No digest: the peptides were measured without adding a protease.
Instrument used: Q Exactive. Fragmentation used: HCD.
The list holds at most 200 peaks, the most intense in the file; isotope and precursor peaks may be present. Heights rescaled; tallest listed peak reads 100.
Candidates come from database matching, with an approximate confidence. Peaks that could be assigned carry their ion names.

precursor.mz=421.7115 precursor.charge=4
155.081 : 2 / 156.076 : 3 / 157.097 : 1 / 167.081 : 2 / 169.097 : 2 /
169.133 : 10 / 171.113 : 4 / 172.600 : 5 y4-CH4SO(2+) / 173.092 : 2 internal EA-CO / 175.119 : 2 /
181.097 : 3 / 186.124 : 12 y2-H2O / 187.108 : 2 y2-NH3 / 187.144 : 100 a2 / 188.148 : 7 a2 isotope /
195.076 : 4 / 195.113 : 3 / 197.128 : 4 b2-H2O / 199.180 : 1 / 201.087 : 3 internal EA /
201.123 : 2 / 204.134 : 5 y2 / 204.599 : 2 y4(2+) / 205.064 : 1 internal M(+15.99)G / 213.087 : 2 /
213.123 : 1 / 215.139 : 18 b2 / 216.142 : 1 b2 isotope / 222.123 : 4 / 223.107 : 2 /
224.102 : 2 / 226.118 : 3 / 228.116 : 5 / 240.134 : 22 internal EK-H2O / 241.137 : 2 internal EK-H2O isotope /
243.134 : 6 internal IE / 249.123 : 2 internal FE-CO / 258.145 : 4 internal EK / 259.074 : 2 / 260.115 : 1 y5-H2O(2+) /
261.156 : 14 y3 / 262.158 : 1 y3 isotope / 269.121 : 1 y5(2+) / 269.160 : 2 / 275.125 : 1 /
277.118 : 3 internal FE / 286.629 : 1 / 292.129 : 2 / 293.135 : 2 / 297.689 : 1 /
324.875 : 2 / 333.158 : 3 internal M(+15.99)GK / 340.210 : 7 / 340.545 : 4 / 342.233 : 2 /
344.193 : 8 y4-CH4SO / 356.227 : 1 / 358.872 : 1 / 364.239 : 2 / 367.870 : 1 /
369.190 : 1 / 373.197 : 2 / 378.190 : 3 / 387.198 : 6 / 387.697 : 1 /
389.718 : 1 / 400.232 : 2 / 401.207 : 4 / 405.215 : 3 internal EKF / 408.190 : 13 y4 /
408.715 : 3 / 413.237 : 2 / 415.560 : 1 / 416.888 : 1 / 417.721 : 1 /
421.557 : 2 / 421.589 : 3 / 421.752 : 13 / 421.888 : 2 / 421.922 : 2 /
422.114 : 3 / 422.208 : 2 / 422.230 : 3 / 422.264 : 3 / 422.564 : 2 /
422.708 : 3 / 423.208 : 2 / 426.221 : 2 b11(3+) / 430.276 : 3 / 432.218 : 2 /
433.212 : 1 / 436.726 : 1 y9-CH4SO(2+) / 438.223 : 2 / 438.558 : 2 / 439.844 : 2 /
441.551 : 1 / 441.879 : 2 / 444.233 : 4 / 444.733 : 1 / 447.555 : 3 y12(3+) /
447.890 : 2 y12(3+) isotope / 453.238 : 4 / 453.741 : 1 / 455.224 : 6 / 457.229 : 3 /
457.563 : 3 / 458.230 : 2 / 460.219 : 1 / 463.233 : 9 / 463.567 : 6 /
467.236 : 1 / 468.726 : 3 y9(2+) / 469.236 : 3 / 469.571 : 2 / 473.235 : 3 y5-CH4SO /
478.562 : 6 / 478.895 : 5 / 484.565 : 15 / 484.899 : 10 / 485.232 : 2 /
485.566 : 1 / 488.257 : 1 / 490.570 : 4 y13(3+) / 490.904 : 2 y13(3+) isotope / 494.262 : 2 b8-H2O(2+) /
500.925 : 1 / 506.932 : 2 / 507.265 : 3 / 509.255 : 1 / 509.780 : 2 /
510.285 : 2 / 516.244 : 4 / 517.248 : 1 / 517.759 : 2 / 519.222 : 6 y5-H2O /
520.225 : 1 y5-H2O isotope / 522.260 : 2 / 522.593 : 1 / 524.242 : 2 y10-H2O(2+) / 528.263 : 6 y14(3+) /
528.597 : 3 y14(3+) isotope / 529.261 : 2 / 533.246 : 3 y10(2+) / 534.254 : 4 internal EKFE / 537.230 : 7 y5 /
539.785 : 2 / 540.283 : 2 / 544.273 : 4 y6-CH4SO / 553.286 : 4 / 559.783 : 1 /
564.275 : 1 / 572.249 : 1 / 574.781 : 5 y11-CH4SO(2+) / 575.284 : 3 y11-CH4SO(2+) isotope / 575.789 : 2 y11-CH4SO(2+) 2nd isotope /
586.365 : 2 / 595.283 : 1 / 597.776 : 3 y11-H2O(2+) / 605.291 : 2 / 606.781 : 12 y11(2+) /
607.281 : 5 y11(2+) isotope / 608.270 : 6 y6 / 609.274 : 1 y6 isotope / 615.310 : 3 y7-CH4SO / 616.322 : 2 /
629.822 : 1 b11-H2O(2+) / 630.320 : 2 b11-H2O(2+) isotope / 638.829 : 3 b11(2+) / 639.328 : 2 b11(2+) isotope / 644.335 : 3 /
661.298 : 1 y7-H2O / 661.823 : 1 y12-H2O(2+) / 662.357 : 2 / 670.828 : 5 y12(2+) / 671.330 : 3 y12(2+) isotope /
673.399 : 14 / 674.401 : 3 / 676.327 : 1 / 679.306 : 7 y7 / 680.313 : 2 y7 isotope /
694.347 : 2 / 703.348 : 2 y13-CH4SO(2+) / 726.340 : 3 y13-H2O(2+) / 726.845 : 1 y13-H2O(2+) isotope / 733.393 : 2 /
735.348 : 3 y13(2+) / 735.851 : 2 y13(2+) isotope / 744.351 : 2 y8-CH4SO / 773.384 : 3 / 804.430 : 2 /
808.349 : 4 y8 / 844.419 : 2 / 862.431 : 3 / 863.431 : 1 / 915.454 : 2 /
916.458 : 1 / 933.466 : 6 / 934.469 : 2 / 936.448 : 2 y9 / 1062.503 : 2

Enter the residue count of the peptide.
Residues: 15.

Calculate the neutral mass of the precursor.
That works out to 1682.817 Da: (m/z − 1.00728) × 4.

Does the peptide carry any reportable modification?
Yes. Present: oxidation on M12.

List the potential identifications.
TIEKFEKEAAEM(+15.99)GKG (confidence 99%)

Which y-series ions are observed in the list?
y2, y3, y4, y5, y6, y7, y8, y9, y10, y11, y12, y13 and y14.

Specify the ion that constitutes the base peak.
m/z 187.144 corresponds to a2, i.e. the first 2 residues (TI), charge 1+, minus CO.

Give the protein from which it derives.
Elongation factor 1-alpha 1 (EEF1A1, P68104), residues 38 to 52; it is shared, with other genes numbering 2.

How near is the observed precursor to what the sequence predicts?
The expected m/z is 421.7119, making the error -1.0 ppm.